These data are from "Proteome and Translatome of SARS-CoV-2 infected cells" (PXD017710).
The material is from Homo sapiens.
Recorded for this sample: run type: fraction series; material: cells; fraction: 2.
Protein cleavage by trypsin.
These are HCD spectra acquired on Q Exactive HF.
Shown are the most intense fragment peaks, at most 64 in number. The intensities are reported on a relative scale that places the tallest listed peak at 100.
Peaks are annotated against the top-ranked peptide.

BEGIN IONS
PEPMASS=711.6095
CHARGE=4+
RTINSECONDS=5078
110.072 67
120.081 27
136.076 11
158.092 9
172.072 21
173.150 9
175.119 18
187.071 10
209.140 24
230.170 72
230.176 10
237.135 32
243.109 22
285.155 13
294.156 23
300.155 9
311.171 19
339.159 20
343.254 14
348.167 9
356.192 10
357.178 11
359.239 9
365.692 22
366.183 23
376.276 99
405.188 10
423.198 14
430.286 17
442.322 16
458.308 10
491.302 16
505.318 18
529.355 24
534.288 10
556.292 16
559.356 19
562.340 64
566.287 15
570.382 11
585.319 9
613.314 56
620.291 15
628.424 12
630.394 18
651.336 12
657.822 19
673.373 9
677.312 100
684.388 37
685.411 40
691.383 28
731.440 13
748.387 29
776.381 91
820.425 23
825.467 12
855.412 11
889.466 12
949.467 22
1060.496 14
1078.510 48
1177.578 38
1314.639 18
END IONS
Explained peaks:
imm(H): 110.072
internal-NG: 172.072
internal-EG: 187.071
internal-VH-CO: 209.140
cleaved tag: 230.170
internal-VH: 237.135
internal-GNA: 243.109
internal-LGN: 285.155
internal-GVH: 294.156
internal-LEG: 300.155
internal-LGNA: 356.192
y1: 376.276
internal-EGVH: 423.198
y2: 505.318
b3-CH4SO: 556.292
y3: 562.340
b4-CH4SO: 613.314
b3: 620.291
y9++: 657.822
y4-H2O: 673.373
b4: 677.312
y4: 691.383
a5: 748.387
b5: 776.381
y5: 820.425
b6-CH4SO: 825.467
b6: 889.466
y6: 949.467
y7-H2O: 1060.496
y7: 1078.510
y8: 1177.578
y9: 1314.639
Ranking:
#1 (tmt)-M(ox)ENGVLGNALEGVHVEEEEGEK(tmt) 99%
Modified residues: a TMT 6/10/11-plex tag on the N-terminus, oxidation on M1 and a TMT 6/10/11-plex tag on K22
Molecular formula: C114[13C]8H197N29[15N]2O44S
Calculated mass: 2842.4060 Da
Precursor mass error: +1.0 ppm
Matched intensity: 67%
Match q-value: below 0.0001
Protein match: Nuclear autoantigenic sperm protein (NASP, P49321)
Position in protein: 101-122